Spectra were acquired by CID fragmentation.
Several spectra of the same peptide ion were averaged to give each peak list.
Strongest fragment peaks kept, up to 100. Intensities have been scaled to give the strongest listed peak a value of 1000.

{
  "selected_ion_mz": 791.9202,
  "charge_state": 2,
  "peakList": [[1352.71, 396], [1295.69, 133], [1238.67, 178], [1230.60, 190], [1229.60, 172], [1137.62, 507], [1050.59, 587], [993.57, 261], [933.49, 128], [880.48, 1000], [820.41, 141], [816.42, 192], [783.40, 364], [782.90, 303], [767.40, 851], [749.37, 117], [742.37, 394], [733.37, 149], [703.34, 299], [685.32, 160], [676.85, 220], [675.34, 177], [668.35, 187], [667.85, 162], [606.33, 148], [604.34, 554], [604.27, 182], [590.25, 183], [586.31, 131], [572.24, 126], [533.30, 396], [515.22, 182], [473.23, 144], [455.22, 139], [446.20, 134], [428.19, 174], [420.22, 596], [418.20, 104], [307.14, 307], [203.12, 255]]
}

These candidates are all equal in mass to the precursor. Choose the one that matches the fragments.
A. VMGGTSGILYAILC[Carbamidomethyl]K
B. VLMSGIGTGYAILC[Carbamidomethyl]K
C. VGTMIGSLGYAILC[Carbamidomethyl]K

VMGGTSGILYAILC[Carbamidomethyl]K, option A. Matching b and y ions: 18 for A, 7 for B and 7 for C.

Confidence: 99%
Ion assignments:
307.14	y2 +C[Carbamidomethyl]K
420.22	y3 +L
533.30	y4 +I
604.34	y5 +A
767.40	y6 +Y
880.48	y7 +L
993.57	y8 +I
1050.59	y9 +G
1137.62	y10 +S
1238.67	y11 +T
1295.69	y12 +G
1352.71	y13 +G
676.85	y13^2+
742.37	y14^2+ +M
446.20	b5
590.25	b7 +SG
703.34	b8 +I
816.42	b9 +L
667.85	y13-18^2+
668.35	y13-17^2+
733.37	y14-18^2+
428.19	b5-18
515.22	b6-18
572.24	b7-18
685.32	b8-18
203.12	a2
418.20	a5
675.34	a8
782.90	prec-18^2+
783.40	prec-17^2+